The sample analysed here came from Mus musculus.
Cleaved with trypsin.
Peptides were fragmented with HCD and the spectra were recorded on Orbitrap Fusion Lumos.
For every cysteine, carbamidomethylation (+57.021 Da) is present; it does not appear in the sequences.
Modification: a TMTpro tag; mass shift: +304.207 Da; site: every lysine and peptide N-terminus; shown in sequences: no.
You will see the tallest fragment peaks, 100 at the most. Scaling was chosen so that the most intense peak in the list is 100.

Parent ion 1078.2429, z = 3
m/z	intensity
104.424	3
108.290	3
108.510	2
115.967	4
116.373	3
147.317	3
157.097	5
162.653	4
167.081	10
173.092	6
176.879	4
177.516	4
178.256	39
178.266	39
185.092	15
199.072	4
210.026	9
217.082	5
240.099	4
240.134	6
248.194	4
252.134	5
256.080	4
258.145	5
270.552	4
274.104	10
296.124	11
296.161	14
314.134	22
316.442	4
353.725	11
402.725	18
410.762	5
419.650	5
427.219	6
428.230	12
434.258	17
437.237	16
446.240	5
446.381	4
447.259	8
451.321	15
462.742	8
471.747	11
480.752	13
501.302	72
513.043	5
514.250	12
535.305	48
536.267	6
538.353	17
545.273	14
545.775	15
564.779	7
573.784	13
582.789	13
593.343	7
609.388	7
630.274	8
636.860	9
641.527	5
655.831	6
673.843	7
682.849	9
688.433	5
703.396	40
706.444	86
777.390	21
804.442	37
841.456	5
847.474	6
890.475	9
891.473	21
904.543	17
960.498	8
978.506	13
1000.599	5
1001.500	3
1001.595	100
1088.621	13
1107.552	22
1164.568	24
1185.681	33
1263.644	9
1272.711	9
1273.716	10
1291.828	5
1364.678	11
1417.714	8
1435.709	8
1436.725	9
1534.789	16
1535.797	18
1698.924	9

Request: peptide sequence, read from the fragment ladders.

From precursor m/z 1078.2429 and charge 3+, the neutral mass comes to 3231.707 Da.

Reading the y ions from the C-terminus, with water plus a proton (19.018) as the start:
y1 451.321: +432.303 = K(+304.21)
y2 538.353: +87.032 = S
y3 609.388: +71.035 = A
y4 706.444: +97.056 = P
y6 904.543: +198.099 = maybe P + T; order not shown
y7 1001.595: +97.052 = P
y8 1088.621: +87.026 = S
y9 1185.681: +97.060 = P
y10 1272.711: +87.030 = S
y(n) 1698.924: +426.213 = an open gap
Between the last y ion and the whole peptide (MH+): 1533.79 = an open gap

The b series goes from the N-terminus, and its starting value is a proton (1.007):
b1 434.258: +433.251 = E with the terminal +304.21
b2 535.305: +101.047 = T
b4 703.396: +168.091 = maybe A + P; order not shown
b5 804.442: +101.046 = T
b6 891.473: +87.031 = S
b7 978.506: +87.033 = S
b8 1107.552: +129.046 = E
b9 1164.568: +57.016 = G
b10 1263.644: +99.076 = V
b11 1364.678: +101.034 = T
b13 1534.789: +170.111 = maybe A + V, or G + L/I; order not shown

Sequence with mass gaps: ET[168.091 Da]TSSEGVT[170.111 Da][426.213 Da]SPSP[198.099 Da]PASK.

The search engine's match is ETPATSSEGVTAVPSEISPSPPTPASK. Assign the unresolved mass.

PA accounts for the 168.091 gap (calc. 168.090).
AV accounts for the 170.111 gap (calc. 170.106).
PSEI accounts for the 426.213 gap (calc. 426.211).
PT accounts for the 198.099 gap (calc. 198.100).
Its calculated mass is 3231.701 Da, and the precursor gives 3231.707.

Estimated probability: 99%
Peak annotations:
m/z 157.097: internal GV
m/z 167.081: internal PS-H2O
m/z 173.092: internal AT
m/z 185.092: internal PS
m/z 199.072: internal SE-H2O
m/z 217.082: internal SE
m/z 240.134: internal GVT-H2O
m/z 258.145: internal GVT
m/z 274.104: internal SEG
m/z 296.124: internal PSE-H2O
m/z 296.161: internal PPT
m/z 314.134: internal PSE
m/z 353.725: y4++
m/z 427.219: internal PSEI
m/z 434.258: b1+
m/z 451.321: y1+
m/z 501.302: y7++
m/z 514.250: internal PSEIS
m/z 535.305: b2+
m/z 538.353: y2+
m/z 593.343: y9++
m/z 609.388: y3+
m/z 636.860: y10++
m/z 688.433: y4-H2O+
m/z 703.396: b4+
m/z 706.444: y4+
m/z 804.442: b5+
m/z 841.456: y14-NH3++
m/z 891.473: b6+
m/z 904.543: y6+
m/z 960.498: b7-H2O+
m/z 978.506: b7+
m/z 1001.595: y7+
m/z 1088.621: y8+
m/z 1107.552: b8+
m/z 1164.568: b9+
m/z 1185.681: y9+
m/z 1263.644: b10+
m/z 1272.711: y10+
m/z 1273.716: y10+ iso1
m/z 1364.678: b11+
m/z 1417.714: b12-H2O+
m/z 1534.789: b13+
m/z 1535.797: b13+ iso1
m/z 1698.924: y14+